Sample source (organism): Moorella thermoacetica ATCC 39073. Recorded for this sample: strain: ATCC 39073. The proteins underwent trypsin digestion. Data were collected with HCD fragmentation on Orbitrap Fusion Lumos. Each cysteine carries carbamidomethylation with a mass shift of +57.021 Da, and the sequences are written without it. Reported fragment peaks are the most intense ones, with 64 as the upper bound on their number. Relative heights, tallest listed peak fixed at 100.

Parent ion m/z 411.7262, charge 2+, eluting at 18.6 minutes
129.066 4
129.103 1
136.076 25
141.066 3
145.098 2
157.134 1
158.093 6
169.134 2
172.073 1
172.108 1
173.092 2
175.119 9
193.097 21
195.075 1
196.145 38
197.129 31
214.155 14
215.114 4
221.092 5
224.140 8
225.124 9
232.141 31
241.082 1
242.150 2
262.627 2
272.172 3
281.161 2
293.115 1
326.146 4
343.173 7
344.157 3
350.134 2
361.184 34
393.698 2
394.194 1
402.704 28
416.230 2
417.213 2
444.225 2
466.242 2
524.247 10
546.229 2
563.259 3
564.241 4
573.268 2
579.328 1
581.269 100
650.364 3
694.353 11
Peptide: TAALYGAR (60%); or another sequence or form (40%)
Precursor neutral mass: 821.438 Da
Annotation:
136.076	immonium Y
175.119	y1+
158.093	y1-NH3+
650.364	y6+
173.092	b2+
145.098	a2+
466.242	y4+
579.328	y5+